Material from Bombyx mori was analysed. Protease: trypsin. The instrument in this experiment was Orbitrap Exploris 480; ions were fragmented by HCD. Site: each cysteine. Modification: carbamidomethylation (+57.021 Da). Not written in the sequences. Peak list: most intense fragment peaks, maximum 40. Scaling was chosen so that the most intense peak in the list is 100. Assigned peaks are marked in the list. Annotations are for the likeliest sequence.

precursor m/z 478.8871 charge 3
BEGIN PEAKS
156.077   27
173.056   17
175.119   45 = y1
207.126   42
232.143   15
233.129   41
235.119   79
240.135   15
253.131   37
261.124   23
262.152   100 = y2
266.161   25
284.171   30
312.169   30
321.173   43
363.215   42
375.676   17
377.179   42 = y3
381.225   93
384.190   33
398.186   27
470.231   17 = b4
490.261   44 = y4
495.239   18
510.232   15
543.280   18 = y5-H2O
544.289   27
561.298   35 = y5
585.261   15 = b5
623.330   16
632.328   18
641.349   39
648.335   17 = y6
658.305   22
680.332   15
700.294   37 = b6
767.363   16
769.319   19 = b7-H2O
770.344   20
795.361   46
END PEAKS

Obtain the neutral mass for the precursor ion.
(m/z − 1.00728) × 3 = 1433.639 Da.

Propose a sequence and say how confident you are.
  RPTDDDSSALDSR, 0.99

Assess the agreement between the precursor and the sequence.
Compared with the calculated m/z (478.8867), the error amounts to +0.8 ppm.

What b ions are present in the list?
b4, b5 and b6.

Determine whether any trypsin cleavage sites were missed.
Zero missed sites.

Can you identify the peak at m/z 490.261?
m/z 490.261 is y4: the last 4 residues (LDSR), charge 1+.